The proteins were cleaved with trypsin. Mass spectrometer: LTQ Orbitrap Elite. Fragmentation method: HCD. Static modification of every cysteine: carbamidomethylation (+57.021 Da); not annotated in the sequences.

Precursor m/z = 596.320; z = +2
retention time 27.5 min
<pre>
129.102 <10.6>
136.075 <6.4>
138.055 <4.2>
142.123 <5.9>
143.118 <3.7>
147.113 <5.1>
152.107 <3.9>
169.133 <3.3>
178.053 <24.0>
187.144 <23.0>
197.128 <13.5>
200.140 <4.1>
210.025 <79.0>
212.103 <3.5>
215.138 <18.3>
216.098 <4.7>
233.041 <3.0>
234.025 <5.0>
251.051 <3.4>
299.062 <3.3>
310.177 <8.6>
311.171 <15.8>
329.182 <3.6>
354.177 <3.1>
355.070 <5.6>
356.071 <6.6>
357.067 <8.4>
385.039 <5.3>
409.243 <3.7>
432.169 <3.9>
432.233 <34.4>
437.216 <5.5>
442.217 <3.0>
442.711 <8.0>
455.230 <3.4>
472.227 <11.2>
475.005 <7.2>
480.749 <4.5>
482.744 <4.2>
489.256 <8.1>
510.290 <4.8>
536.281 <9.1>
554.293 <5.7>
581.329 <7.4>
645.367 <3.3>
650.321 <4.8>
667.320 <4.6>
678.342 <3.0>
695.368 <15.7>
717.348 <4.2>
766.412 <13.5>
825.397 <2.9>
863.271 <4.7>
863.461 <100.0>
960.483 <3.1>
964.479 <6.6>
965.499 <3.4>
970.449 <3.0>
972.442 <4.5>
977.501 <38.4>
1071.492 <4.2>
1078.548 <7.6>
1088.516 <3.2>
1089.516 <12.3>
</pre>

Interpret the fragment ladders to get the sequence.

At charge 2+, a precursor m/z of 596.320 gives a neutral mass of 1190.625 Da.

The y-ion series, read from the C-terminus, with a start of 19.018 (water plus a proton):
y1 147.113: +128.095 = K
y2 310.177: +163.064 = Y
y3 409.243: +99.066 = V
y4 510.290: +101.047 = T
y5 581.329: +71.039 = A
y6 695.368: +114.039 = N
y7 766.412: +71.044 = A
y8 863.461: +97.049 = P
y9 977.501: +114.040 = N
y10 1078.548: +101.047 = T
MH+ exceeds the last y ion by 113.08, corresponding to L/I

In the b series, reading runs from the N-terminus and begins at a proton (1.007):
b2 215.138: +214.131 = possibly L/I + T (order not shown)
b3 329.182: +114.044 = N

The matched peptide is LTNPANATVYK, calculated mass 1190.630 Da. These steps cannot tell L from I.

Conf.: high
Fragment assignments: 129.102 (y1-H2O); 136.075 (imm. Y); 147.113 (y1); 187.144 (a2); 197.128 (b2-H2O); 212.103 (int. NP); 215.138 (b2); 216.098 (int. TN); 310.177 (y2); 311.171 (b3-H2O); 329.182 (b3); 354.177 (int. PANA); 409.243 (y3); 432.233 (y8 2+); 480.749 (y9-NH3 2+); 489.256 (y9 2+); 510.290 (y4); 554.293 (int. PANATV); 581.329 (y5); 678.342 (y6-NH3); 695.368 (y6); 766.412 (y7); 863.461 (y8); 960.483 (y9-NH3); 977.501 (y9); 1078.548 (y10)